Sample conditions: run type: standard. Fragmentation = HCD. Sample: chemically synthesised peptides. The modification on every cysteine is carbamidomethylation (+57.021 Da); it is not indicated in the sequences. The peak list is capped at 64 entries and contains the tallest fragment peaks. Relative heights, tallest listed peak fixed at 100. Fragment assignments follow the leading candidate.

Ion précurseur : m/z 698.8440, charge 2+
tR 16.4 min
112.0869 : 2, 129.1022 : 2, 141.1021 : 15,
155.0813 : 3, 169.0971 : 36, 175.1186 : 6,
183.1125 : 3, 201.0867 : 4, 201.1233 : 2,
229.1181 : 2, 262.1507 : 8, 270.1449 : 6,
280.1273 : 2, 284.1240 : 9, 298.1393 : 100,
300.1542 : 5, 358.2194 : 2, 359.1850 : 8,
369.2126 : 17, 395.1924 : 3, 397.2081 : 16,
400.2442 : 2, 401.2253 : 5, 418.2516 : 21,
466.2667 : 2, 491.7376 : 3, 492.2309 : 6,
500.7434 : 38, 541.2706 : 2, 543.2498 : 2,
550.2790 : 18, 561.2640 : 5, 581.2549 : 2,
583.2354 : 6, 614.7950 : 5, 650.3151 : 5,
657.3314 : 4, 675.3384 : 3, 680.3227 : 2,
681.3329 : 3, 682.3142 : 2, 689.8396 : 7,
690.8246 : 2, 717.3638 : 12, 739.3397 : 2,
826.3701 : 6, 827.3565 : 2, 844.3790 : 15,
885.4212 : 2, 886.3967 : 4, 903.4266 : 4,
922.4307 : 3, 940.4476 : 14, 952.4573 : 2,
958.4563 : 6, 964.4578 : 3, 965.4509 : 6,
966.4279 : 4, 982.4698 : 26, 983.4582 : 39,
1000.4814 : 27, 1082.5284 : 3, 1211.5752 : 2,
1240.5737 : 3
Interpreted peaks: {"b3": 298.1393, "y9-NH3": 983.4582, "y9++": 500.7434, "b2": 169.0971, "y9": 1000.4814, "y9-H2O": 982.4698, "y3": 418.2516, "y10++": 550.2790, "a4": 369.2126, "b4": 397.2081, "a2": 141.1021, "y6": 717.3638, "PGE internal": 284.1240, "y2": 262.1507, "y6++": 359.1850, "p-H2O++": 689.8396, "a3": 270.1449, "PGEPSD internal": 583.2354, "y1": 175.1186, "y9-NH3++": 492.2309, "y12++": 650.3151, "y11++": 614.7950, "AEV internal": 300.1542, "y3-NH3": 401.2253, "y8-NH3": 886.3967, "AE internal": 201.0867, "y8": 903.4266, "y10-NH3": 1082.5284, "PG internal": 155.0813, "y9-H2O++": 491.7376, "y8-H2O": 885.4212, "EV internal": 229.1181, "y10-H2O++": 541.2706, "b7": 680.3227, "EV-CO internal": 201.1233, "y3-H2O": 400.2442, "immonium R-NH3": 112.0869, "b3-H2O": 280.1273, "PSDRS internal": 543.2498}
Ranking: {"PAEVPGEPSDRSR": "99%"}
Formula: C57H93N19O22 | Theoretical neutral mass: 1395.6743 Da | Backbone bonds with an ion: 9 of 12 | Precursor neutral mass: 1395.673 Da | Order not shown by the fragments: G6-E7, P8-D10